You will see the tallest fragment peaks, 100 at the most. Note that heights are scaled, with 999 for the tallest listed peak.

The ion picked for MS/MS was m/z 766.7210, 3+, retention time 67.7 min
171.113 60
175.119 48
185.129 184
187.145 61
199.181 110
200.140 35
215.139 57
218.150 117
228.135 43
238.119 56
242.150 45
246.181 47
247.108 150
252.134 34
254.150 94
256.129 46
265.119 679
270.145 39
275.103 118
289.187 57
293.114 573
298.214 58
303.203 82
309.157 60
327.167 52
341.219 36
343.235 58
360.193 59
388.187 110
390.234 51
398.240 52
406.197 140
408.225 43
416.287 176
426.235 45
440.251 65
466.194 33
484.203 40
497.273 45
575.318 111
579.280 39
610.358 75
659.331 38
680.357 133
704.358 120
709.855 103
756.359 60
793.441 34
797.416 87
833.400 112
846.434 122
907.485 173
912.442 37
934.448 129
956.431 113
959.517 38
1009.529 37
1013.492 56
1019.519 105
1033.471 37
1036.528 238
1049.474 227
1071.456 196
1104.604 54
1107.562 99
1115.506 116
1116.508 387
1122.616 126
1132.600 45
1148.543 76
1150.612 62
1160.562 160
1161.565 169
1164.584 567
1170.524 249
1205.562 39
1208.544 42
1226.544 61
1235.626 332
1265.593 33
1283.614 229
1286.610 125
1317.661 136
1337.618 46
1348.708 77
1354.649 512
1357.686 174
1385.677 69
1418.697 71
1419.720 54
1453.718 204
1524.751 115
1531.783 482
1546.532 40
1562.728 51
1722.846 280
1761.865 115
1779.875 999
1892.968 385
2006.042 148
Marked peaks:
218.150,y2 +AK
289.187,y3 +A
390.234,y4 +T
575.318,y6 +AN
704.358,y7 +E
833.400,y8 +E
934.448,y9 +T
1071.456,y10 +D[Cation:Na]
1170.524,y11 +V
1283.614,y12 +L
1354.649,y13 +A
1453.718,y14 +V
1524.751,y15 +A
1722.846,y17 +PT
1779.875,y18 +G
1892.968,y19 +I
2006.042,y20 +L
293.114,b2 +EY
406.197,b3 +L
200.140,y2-H2O
1265.593,y12-H2O
1337.618,y13-NH3
1761.865,y18-H2O
275.103,b2-H2O
388.187,b3-H2O
265.119,a2
171.113,internal IG
185.129,internal AL
238.119,internal GPT-H2O
242.150,internal AVA
252.134,internal PTA-H2O
256.129,internal GPT
270.145,internal PTA
327.167,internal GPTA
440.251,internal PTAVA
Call: EYLIGPTAVALVDTEEANTAAK with a sodium ion in place of a proton (+21.982 Da); the site is not settled
Posterior probability: 0.90
Source protein: Large ribosomal subunit protein uL10 (rplJ, A0A0B7GYU5)
Position in protein: 77-98
Measured neutral mass: 2297.141 Da

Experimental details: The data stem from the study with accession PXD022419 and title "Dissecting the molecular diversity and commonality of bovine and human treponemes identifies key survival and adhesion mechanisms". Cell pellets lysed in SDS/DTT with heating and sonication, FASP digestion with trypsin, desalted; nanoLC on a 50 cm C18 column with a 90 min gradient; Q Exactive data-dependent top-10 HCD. Experimental condition: organism: Treponema phagedenis; material: cell pellet. The sample was digested using trypsin. MS instrument: Q Exactive.